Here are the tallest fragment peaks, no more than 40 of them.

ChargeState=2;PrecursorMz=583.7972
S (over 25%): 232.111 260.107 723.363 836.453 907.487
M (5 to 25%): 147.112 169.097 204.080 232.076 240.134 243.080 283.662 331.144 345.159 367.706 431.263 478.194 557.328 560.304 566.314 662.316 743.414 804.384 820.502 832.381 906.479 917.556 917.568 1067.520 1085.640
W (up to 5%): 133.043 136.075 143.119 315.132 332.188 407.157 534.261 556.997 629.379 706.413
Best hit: VC(cam)ALYENAVK
Estimated probability: 99%
Calculated monoisotopic mass: 1165.5801 Da | Precursor error: -0.3 ppm | Explained intensity: 65% | Bond coverage: 7 of 9 | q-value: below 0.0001 | From protein: N-terminal acetyltransferase B complex subunit MDM20 homolog (LOC113502879, A0A7E5WIA1) | Protein positions: 101-110 | Species: Trichoplusia ni | Residues the ladder does not order: N7-V9
What each peak is: imm. C(cam) (133.043), imm. Y (136.075), y1 (147.112), internal C(cam)A-CO (204.080), internal C(cam)A (232.076), a2 (232.111), b2 (260.107), internal ENA (315.132), b3 (331.144), internal C(cam)AL (345.159), internal YEN (407.157), y4 (431.263), internal YENA (478.194), y9++ (534.261), y5 (560.304), y6 (723.363), y7 (836.453), y8 (907.487), y9 (1067.520)

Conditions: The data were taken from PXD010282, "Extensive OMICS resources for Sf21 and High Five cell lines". The study's record names Spodoptera frugiperda and Trichoplusia ni. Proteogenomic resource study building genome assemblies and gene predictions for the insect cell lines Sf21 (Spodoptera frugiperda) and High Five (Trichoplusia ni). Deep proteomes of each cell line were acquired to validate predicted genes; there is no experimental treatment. Conditions of this sample: strain: High Five; material: cells; extract: tryptic peptides, high pH reversed-phase prefractionated; method: MaxQuant Andromeda peak list, HCD FTMS. The proteins underwent trypsin digestion. Peaks come from MaxQuant's processed lists, in which most multiply charged fragments are given as 1+.